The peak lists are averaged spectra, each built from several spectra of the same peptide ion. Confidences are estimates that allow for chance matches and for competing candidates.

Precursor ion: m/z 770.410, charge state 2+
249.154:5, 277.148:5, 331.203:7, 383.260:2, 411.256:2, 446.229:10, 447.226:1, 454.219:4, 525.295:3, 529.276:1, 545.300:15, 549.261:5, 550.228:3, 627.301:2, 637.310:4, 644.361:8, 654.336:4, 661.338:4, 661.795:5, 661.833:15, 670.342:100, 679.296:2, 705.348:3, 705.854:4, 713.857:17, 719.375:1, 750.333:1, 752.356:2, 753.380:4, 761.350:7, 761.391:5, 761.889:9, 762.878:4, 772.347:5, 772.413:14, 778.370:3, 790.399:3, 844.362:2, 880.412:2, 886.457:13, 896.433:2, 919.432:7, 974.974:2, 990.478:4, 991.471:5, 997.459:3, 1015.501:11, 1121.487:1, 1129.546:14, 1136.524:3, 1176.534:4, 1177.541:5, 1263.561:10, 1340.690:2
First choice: LSPLNENQVVDGVR
Confidence in the match: almost certain
Competing matches: -
Modified residues: none; Bond coverage: 10 of 13
Fragment matches: 331.203 -> y3+ | 446.229 -> y4+ | 545.300 -> y5+ | 644.361 -> y6+ | 772.413 -> y7+ | 886.457 -> y8+ | 1015.501 -> y9+ | 1129.546 -> y10+ | 670.342 -> y12++ | 713.857 -> y13++ | 411.256 -> b4+ | 525.295 -> b5+ | 654.336 -> b6+ | 896.433 -> b8+ | 661.338 -> y12-H2O++ | 661.833 -> y12-NH3++ | 705.348 -> y13-NH3++ | 637.310 -> b6-NH3+ | 383.260 -> a4+ | 761.391 -> parent-H2O++ | 761.889 -> parent-NH3++ | 454.219 -> int. PLNE | 447.226 -> y4+ iso1 | 705.854 -> y13-NH3++ iso1

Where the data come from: The origin of the sample is Zea mays. The peptide ions were fragmented by CID.